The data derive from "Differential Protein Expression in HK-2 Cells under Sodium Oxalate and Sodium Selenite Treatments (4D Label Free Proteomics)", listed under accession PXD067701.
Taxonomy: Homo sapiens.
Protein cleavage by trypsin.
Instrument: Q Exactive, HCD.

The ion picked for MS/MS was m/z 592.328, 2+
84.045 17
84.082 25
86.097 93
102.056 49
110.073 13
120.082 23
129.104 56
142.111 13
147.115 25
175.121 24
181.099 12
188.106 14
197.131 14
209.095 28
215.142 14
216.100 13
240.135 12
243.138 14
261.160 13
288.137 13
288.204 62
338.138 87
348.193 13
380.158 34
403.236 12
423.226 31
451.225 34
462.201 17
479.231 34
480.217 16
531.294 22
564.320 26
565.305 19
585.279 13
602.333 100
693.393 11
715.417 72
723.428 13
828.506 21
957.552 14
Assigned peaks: 84.045 = E-H2O immonium, 86.097 = L/I immonium, 102.056 = a1+, 175.121 = y1+, 209.095 = b2-H2O+, 215.142 = EL-CO internal, 243.138 = EL internal, 288.204 = y2+, 338.138 = b3-H2O+, 403.236 = y3+, 451.225 = b4-H2O+, 531.294 = y4+, 602.333 = y5+, 715.417 = y6+, 828.506 = y7+, 957.552 = y8+
Best hit: EPELLAQDIR, probability 99%
Modifications: none
Chemical formula: C51H86N14O18
Calculated monoisotopic mass: 1182.6245 Da
Bonds covered: 8 of 9
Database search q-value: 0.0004
From protein: Epoxide hydrolase 1 (EPHX1, P07099)
Species: Homo sapiens
Precursor neutral mass: 1182.641 Da
Specificity: one end was not made by the enzyme
Order not shown by the fragments: E1-P2